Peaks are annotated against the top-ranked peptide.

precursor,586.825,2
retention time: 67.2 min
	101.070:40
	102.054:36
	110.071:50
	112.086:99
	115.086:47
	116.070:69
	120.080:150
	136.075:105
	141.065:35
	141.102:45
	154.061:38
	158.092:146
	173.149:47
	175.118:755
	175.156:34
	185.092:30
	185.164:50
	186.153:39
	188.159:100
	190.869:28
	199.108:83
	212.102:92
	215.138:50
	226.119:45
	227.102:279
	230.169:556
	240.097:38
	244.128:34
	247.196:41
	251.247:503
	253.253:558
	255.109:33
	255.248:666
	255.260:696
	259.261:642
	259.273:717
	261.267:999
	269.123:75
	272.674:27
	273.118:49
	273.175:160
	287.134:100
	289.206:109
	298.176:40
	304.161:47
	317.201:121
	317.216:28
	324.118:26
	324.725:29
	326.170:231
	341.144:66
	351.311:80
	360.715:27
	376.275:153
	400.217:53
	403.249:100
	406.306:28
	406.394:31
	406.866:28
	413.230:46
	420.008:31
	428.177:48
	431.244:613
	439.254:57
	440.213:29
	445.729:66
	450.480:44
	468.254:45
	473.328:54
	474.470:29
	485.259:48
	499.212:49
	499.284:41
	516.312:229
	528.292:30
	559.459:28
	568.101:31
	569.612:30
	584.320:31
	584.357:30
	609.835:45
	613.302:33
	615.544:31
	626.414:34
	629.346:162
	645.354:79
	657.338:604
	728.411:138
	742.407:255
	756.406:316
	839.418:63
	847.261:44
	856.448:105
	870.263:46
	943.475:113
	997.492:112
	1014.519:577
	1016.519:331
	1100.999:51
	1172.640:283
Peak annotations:
mz,ion
175.118,y1 +R
304.161,y2 +E
516.312,y4 +VI
645.354,y5 +E
742.407,y6 +P
856.448,y7 +N
317.201,b1 +[TMT6plex]-S
431.244,b2 +N
528.292,b3 +P
657.338,b4 +E
756.406,b5 +V
158.092,y1-NH3
287.134,y2-NH3
400.217,y3-NH3
499.284,y4-NH3
839.418,y7-NH3
413.230,b2-H2O
289.206,a1
403.249,a2
629.346,a4
728.411,a5
1172.640,p
326.170,internal PEV
341.144,internal NPE
439.254,internal PEVI
440.213,internal NPEV
102.054,imm(E)
112.086,imm(R-NH3)
230.169,intact tag
Proposed sequence: [TMT6plex]-SNPEVIER
Probability: 0.99
Alternatives: none
Formula: C47[13C]4H86N13[15N]O17
Share of listed intensity explained: 37%
Backbone bonds with an ion: 7 of 7
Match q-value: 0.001
Taxon: Mytilus galloprovincialis
Neutral mass: 1171.635 Da

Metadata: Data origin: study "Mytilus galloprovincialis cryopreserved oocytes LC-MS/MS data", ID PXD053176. The biological material was derived from Mytilus galloprovincialis. Proteins were cut into peptides with trypsin. MS/MS acquired on LTQ Orbitrap Elite.